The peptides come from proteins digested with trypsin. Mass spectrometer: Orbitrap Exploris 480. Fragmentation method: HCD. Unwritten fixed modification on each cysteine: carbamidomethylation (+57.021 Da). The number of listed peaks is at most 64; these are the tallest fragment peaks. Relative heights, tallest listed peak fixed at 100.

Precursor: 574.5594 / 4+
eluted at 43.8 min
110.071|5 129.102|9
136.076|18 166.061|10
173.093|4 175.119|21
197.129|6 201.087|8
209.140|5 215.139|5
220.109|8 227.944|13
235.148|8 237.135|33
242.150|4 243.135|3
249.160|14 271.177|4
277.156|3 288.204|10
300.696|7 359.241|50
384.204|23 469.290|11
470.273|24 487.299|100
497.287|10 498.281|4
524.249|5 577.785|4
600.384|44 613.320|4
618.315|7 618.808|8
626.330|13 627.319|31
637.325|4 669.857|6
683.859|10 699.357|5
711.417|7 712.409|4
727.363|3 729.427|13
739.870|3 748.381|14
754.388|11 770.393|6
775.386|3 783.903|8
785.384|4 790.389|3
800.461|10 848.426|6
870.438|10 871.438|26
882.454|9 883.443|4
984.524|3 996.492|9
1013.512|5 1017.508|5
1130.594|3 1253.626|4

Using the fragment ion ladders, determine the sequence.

Since the precursor at m/z 574.5594 has charge 4+, its neutral mass is 2294.208 Da.

The y series goes from the C-terminus, and its starting value is water plus a proton (19.018):
y1 175.119: +156.101 = R
y2 288.204: +113.085 = L/I
y3 359.241: +71.037 = A
y4 487.299: +128.058 = Q
y5 600.384: +113.085 = L/I
y6 729.427: +129.043 = E
y7 800.461: +71.034 = A
From the final y ion to the whole peptide (MH+): 1494.75 = residues left unassigned

b series, reading in from the N-terminus, initial value a proton (1.007):
b2 237.135: +236.128 = a gap (could be H + V, in either order)
b3 384.204: +147.069 = F
b4 497.287: +113.083 = L/I
b5 626.330: +129.043 = E
b6 754.388: +128.058 = Q
b7 882.454: +128.066 = Q
b8 996.492: +114.038 = N
b10 1253.626: +257.134 = a gap (could be A + W, or E + K, or R + T, in either order)

Across the two ladders, b 1253.626 to the complement of y 800.461: 242.14 = a gap (could be E + L/I, or K + N, in either order)

Result: <236.128>FLEQQN<257.134><242.14>AELQALR, incomplete where a mass is shown. L is written for L/I.

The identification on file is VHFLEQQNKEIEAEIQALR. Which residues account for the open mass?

236.128 = VH (calculated 236.127)
257.134 = KE (calculated 257.138)
242.14 = IE (calculated 242.127)
Calculated mass 2294.202 Da; observed 2294.208 Da.

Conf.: 99%
Assigned peaks:
Imm-H	110.071
internal-EA-CO	173.093
y1	175.119
internal-EA	201.087
a2	209.140
internal-LE-CO	215.139
b2	237.135
internal-IQ	242.150
internal-LE	243.135
y2-NH3	271.177
y2	288.204
y5++	300.696
y3	359.241
b3	384.204
y4-H2O	469.290
y4-NH3	470.273
y4	487.299
b4	497.287
y5	600.384
b10-H2O++	618.315
b10-NH3++	618.808
b5	626.330
b10++	627.319
b11++	683.859
y6-H2O	711.417
y6	729.427
b12-NH3++	739.870
b12++	748.381
b6	754.388
b13-NH3++	775.386
b13++	783.903
y7	800.461
b14++	848.426
b7	882.454
b8	996.492
b10	1253.626